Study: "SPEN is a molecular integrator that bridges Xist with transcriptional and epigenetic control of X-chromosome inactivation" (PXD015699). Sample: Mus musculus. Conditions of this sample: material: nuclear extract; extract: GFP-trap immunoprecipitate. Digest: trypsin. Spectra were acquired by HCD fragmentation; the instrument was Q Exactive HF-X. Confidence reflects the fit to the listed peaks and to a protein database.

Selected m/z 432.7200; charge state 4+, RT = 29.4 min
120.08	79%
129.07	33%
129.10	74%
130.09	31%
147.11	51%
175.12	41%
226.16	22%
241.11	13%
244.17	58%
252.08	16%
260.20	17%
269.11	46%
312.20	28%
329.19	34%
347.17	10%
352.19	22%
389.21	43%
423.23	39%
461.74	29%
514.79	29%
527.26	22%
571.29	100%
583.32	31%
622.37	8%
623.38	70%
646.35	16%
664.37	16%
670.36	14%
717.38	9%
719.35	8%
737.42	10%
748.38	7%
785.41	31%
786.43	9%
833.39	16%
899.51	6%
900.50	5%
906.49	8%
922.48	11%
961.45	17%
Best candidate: TERFGQGGAGPVGGQGPR, 0.90
PTMs: none
Elemental formula: C72H114N26O24
Calculated monoisotopic mass: 1726.8499 Da
Matched intensity: 27%
Bond coverage: 7 of 17
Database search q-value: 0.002
Protein: Splicing factor, proline- and glutamine-rich (Sfpq, Q8VIJ6)
Taxon: Mus musculus
Peak assignments: immonium F = 120.08, y1 = 175.12, y3 = 329.19, y6 = 571.29, y7 = 670.36, b6 = 719.35, b8 = 833.39, b10 = 961.45